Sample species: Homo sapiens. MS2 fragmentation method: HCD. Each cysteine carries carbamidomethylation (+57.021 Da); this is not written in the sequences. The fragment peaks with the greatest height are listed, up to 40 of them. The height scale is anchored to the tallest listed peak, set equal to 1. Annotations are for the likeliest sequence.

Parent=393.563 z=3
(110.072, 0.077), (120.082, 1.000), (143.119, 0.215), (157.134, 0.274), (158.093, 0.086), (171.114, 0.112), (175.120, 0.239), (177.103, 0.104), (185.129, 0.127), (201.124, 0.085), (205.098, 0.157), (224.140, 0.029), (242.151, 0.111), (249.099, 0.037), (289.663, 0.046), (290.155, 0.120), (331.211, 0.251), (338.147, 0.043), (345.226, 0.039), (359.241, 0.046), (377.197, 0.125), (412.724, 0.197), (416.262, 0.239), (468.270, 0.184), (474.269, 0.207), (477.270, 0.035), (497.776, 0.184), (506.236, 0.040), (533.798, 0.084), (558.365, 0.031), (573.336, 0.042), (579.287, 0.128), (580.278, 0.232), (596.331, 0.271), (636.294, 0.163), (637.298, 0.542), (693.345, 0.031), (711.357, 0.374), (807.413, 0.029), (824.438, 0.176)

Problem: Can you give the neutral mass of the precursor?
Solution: Taking the proton mass 1.00728 off the m/z and then multiplying by 3 gives 1177.667 Da.

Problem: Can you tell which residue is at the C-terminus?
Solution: Arginine, written R.

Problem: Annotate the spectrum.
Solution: 110.072 = imm H | 143.119 = internal-GL-CO | 157.134 = a2 | 158.093 = y1-NH3 | 171.114 = internal-GL | 175.120 = y1 | 185.129 = b2 | 224.140 = b3-H2O | 242.151 = b3 | 290.155 = y5-NH3++ | 331.211 = y3 | 412.724 = y7++ | 468.270 = y4 | 497.776 = y9++ | 596.331 = y5 | 693.345 = y6-H2O | 711.357 = y6 | 807.413 = y7-NH3 | 824.438 = y7

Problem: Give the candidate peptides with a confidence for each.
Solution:
1) LAGLLDQHGVR (99%)

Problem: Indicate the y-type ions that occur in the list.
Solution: y1, y3, y4, y5, y6, y7 and y9.